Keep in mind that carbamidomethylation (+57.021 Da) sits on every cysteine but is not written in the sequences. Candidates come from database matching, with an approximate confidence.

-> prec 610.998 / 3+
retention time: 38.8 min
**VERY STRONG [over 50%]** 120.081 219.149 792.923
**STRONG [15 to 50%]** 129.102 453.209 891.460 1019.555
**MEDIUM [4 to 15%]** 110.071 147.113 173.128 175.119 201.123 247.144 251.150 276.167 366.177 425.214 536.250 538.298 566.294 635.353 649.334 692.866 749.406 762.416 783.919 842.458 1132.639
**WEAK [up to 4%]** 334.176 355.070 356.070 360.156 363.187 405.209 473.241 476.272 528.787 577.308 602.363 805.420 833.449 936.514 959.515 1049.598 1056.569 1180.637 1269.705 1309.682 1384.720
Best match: FVSLDHIKELLMETR
Certainty: high
Modified residues: none | Monoisotopic mass: 1829.9710 Da | Bond coverage: 14 of 14 | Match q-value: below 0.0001 | Precursor neutral mass: 1829.972 Da
What each peak is: 175.119 (y1); 276.167 (y2); 405.209 (y3); 536.250 (y4); 649.334 (y5); 762.416 (y6); 891.460 (y7); 1019.555 (y8); 1132.639 (y9); 1269.705 (y10); 635.353 (y10(2+)); 1384.720 (y11); 692.866 (y11(2+)); 749.406 (y12(2+)); 792.923 (y13(2+)); 842.458 (y14(2+)); 247.144 (b2); 334.176 (b3); 783.919 (y13-H2O(2+)); 833.449 (y14-H2O(2+)); 219.149 (a2); 173.128 (internal SL-CO); 201.123 (internal SL); 251.150 (internal HI); 366.177 (internal LDH); 453.209 (internal SLDH); 110.071 (imm. H); 120.081 (imm. F)

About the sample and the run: The sample derives from Homo sapiens. The digestion used trypsin. The fragments were produced by HCD.